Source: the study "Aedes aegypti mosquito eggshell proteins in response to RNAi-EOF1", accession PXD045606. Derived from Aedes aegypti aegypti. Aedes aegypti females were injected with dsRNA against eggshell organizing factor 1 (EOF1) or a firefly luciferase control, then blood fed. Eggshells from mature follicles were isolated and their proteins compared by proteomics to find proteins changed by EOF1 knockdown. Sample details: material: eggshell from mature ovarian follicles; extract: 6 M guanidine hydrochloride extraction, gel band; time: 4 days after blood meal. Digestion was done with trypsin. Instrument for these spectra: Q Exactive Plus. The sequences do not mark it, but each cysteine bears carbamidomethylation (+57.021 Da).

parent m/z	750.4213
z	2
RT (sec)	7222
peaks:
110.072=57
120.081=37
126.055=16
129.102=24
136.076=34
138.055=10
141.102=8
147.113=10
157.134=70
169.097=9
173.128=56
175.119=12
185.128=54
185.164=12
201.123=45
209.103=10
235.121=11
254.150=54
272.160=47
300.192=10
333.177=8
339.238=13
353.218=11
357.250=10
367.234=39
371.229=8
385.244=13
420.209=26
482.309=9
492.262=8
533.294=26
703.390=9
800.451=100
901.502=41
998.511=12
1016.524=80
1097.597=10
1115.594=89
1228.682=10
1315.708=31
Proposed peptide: AISIVDTPGILSGEK
Posterior probability: 0.99
PTMs: none | Precursor mass error: +2.5 ppm | Share of listed intensity explained: 76% | Backbone bonds with an ion: 10 of 14 | Residues whose order the peaks leave open: A1-I2, P8-I10, G13-E14
Annotation: y1 (147.113), y3 (333.177), y4 (420.209), y5 (533.294), y8 (800.451), y9 (901.502), y10 (1016.524), y11 (1115.594), y12 (1228.682), y13 (1315.708), b2 (185.128), b3 (272.160), b4 (385.244), y1-18 (129.102), y10-18 (998.511), b3-18 (254.150), b4-18 (367.234), a2 (157.134), a4 (357.250), internal-IS-28 (173.128), internal-IS (201.123), internal-SIV (300.192), internal-GILS (371.229)